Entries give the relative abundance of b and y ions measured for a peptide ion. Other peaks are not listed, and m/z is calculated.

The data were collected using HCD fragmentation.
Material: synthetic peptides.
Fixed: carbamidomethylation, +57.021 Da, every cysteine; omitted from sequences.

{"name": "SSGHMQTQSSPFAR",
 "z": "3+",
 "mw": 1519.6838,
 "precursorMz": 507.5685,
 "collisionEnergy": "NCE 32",
 "mass_to_charge": [175.071,175.119,245.642,246.156,289.158,314.629,365.153,369.152,393.224,429.182,447.227,472.698,490.277,500.192,577.309,664.341,673.817,717.333,729.298,792.400,857.357,893.448,944.389,1021.506,1152.547],
 "y": [0.083,0.145,0.301,0.051,0.044,0.028,0.085,0.111,0.157,0.036,0.008,0.021,1.000,0.132,0.287,0.754,0.011,0.013,0.109,0.070,0.039,0.021,0.011,0.009,0.012],
 "annotation": ["b2","y1","y4^2+","y2","y5^2+","b6^2+","b7^2+","b4","y3","b8^2+","y8^2+","b9^2+","y4","b5","y5","y6","y12^2+","y13^2+","b7","y7","b8","y8","b9","y9","y10"]}

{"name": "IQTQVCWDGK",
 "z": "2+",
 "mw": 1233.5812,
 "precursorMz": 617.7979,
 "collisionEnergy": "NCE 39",
 "mass_to_charge": [147.113,204.134,242.150,319.161,333.139,343.198,505.241,665.271,764.340,892.398,993.446],
 "y": [0.169,1.000,0.550,0.695,0.010,0.065,0.651,0.945,0.426,0.069,0.283],
 "annotation": ["y1","y2","b2","y3","y5^2+","b3","y4","y5","y6","y7","y8"]}

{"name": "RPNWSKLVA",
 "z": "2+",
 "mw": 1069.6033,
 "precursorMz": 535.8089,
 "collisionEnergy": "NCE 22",
 "mass_to_charge": [189.123,254.161,302.207,385.209,430.302,441.751,491.285,554.283,641.315,769.410,882.494,914.509],
 "y": [0.125,0.026,0.027,0.035,0.011,0.292,1.000,0.032,0.056,0.148,0.146,0.010],
 "annotation": ["y2","b2","y3","b6^2+","y4","b7^2+","b8^2+","b4","b5","b6","b7","y8"]}

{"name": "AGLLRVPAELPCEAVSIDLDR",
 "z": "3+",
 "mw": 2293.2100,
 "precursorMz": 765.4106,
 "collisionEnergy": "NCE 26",
 "mass_to_charge": [175.119,242.150,290.146,354.232,355.234,389.750,403.230,454.272,510.814,518.257,559.340,589.280,610.404,631.341,637.806,639.355,694.348,703.877,718.373,739.395,778.493,788.929,817.441,832.445,842.914,888.479,907.536,970.499,1017.521,1020.620,1177.552,1274.604,1277.703,1406.746,1477.783],
 "y": [0.064,0.015,0.027,0.006,0.006,0.016,0.069,0.082,0.102,0.115,0.027,0.024,0.092,0.121,0.903,0.024,0.072,0.077,0.537,0.139,0.047,0.041,0.294,0.015,0.019,0.223,0.564,0.009,0.196,1.000,0.113,0.369,0.021,0.013,0.015],
 "annotation": ["y1","b3","y2","b7^2+","b4","b8^2+","y3","b9^2+","b10^2+","y4","b11^2+","y10^2+","b6","y5","y11^2+","b12^2+","y12^2+","b13^2+","y6","b14^2+","b8","b15^2+","y7","b16^2+","y15^2+","y8","b9","y17^2+","y9","b10","y10","y11","b12","b13","b14"]}

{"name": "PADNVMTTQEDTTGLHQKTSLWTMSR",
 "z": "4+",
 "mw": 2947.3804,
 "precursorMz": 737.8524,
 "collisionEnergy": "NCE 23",
 "mass_to_charge": [169.097,175.119,284.124,398.167,494.239,497.235,549.287,582.970,621.312,628.276,664.327,680.318,687.851,690.325,707.013,719.336,740.695,744.393,772.904,774.378,793.403,818.058,819.057,823.428,830.371,873.951,880.435,927.437,931.465,958.430,981.482,995.986,1034.984,1060.016,1110.539,1161.063,1202.499],
 "y": [0.185,0.158,0.135,0.284,0.255,0.730,0.060,0.120,0.187,0.535,0.090,0.459,0.192,0.069,0.104,0.182,0.235,0.172,0.406,0.270,0.078,0.198,0.253,0.360,0.094,0.285,0.313,0.235,0.779,0.138,0.104,1.000,0.111,0.341,0.245,0.183,0.392],
 "annotation": ["b2","y1","b3","b4","y4","b5","y14^3+","y15^3+","y16^3+","b6","y17^3+","y5","y11^2+","b19^3+","y18^3+","b20^3+","y19^3+","y12^2+","y13^2+","y20^3+","y6","y21^3+","b22^3+","y14^2+","b8","y15^2+","y7","y24^3+","y16^2+","b9","y8","y17^2+","b19^2+","y18^2+","y19^2+","y20^2+","b11"]}

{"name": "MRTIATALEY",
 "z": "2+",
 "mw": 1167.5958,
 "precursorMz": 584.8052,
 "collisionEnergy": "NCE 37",
 "mass_to_charge": [182.081,288.149,311.124,337.686,373.205,389.197,502.281,573.318,674.365,745.403,858.487,987.529],
 "y": [0.516,0.026,0.027,0.014,0.016,0.031,0.045,0.114,0.231,1.000,0.381,0.234],
 "annotation": ["y1","b2","y2","b6^2+","b7^2+","b3","b4","b5","b6","b7","b8","b9"]}

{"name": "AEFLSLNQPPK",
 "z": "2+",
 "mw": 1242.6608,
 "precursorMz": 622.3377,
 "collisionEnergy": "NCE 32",
 "mass_to_charge": [147.113,201.087,244.166,341.218,348.155,392.222,448.764,461.239,469.277,522.298,548.271,583.320,661.356,696.404,775.398,783.436,896.520,903.457,1000.510,1043.588,1097.563],
 "y": [0.047,0.585,0.159,1.000,0.381,0.006,0.010,0.022,0.044,0.013,0.030,0.147,0.010,0.163,0.005,0.754,0.257,0.016,0.005,0.174,0.004],
 "annotation": ["y1","b2","y2","y3","b3","y7^2+","y8^2+","b4","y4","y9^2+","b5","y5","b6","y6","b7","y7","y8","b8","b9","y9","b10"]}

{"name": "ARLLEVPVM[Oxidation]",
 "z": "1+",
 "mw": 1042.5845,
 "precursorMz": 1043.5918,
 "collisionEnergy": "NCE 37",
 "mass_to_charge": [166.053,228.146,265.122,341.230,362.174,454.314,583.356,682.425,779.477,878.546],
 "y": [0.129,0.169,0.073,0.108,0.089,0.088,1.000,0.330,0.079,0.147],
 "annotation": ["y1","b2","y2","b3","y3","b4","b5","b6","b7","b8"]}

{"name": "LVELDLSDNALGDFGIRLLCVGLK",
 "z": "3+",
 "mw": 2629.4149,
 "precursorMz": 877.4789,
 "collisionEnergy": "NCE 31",
 "mass_to_charge": [147.113,213.160,260.197,317.218,342.202,416.287,455.286,570.313,638.384,683.397,724.408,780.950,816.469,873.490,931.004,974.520,1031.062,1088.575,1145.117,1209.639,1275.761,1447.809],
 "y": [0.222,1.000,0.087,0.152,0.806,0.085,0.090,0.219,0.122,0.057,0.202,0.137,0.149,0.164,0.169,0.689,0.341,0.281,0.109,0.213,0.096,0.090],
 "annotation": ["y1","b2","y2","y3","b3","y4","b4","b5","y11^2+","b6","y13^2+","y14^2+","y15^2+","y16^2+","y17^2+","y18^2+","y19^2+","y20^2+","y21^2+","y22^2+","y11","y13"]}

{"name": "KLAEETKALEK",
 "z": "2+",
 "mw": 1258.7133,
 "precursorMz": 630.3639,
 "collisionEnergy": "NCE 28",
 "mass_to_charge": [147.113,242.186,276.155,313.223,389.239,442.266,460.277,509.774,557.311,566.316,571.309,588.372,672.356,689.419,800.451,818.462,871.488,947.504,984.572,1018.542,1113.615,1131.626],
 "y": [0.156,0.119,0.123,0.050,0.052,0.085,0.132,0.117,0.081,0.380,0.026,0.039,0.083,0.131,0.071,0.186,0.086,0.201,0.190,1.000,0.217,0.524],
 "annotation": ["y1","b2","y2","b3","y3","b4","y4","y9^2+","b10^2+","y10^2+","b5","y5","b6","y6","b7","y7","b8","y8","b9","y9","b10","y10"]}

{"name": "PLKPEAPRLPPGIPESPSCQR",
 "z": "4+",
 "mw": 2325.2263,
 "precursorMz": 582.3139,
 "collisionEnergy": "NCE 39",
 "mass_to_charge": [175.119,211.144,232.108,303.178,324.150,339.239,367.226,367.666,445.266,463.208,480.714,501.808,550.240,550.335,627.372,636.372,647.293,683.914,734.325,863.368,932.520,960.420,1002.609,1253.736],
 "y": [0.523,0.573,0.037,0.093,0.326,0.241,0.117,0.090,0.038,0.143,0.246,0.054,0.370,0.056,0.323,0.058,1.000,0.163,0.918,0.429,0.050,0.353,0.155,0.112],
 "annotation": ["y1","b2","y3^2+","y2","y5^2+","b3","b10^3+","y6^2+","b8^2+","y3","y8^2+","b9^2+","y4","b10^2+","b12^2+","b6","y5","b13^2+","y6","y7","b18^2+","y8","b9","b12"]}

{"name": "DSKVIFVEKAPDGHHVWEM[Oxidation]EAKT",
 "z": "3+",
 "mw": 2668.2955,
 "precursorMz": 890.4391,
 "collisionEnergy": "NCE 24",
 "mass_to_charge": [248.160,331.161,430.230,543.314,573.766,670.806,690.382,762.396,776.846,789.451,812.365,830.926,876.412,880.460,910.398,940.933,990.468,1009.466,1046.588,1064.002,1111.539,1117.625,1120.544,1170.078,1176.060,1211.578,1329.705],
 "y": [0.192,0.252,0.785,0.354,0.174,0.641,0.142,0.173,0.337,0.114,0.288,0.226,0.382,0.304,0.316,0.543,0.250,0.115,0.139,0.758,0.159,0.189,1.000,0.452,0.178,0.294,0.150],
 "annotation": ["y2","b3","b4","b5","y9^2+","y11^2+","b6","b14^2+","y13^2+","b7","y14^2+","b15^2+","y15^2+","b16^2+","y7","y16^2+","y17^2+","y8","b9","y18^2+","b19^2+","b10","y19^2+","y20^2+","b20^2+","b21^2+","b12"]}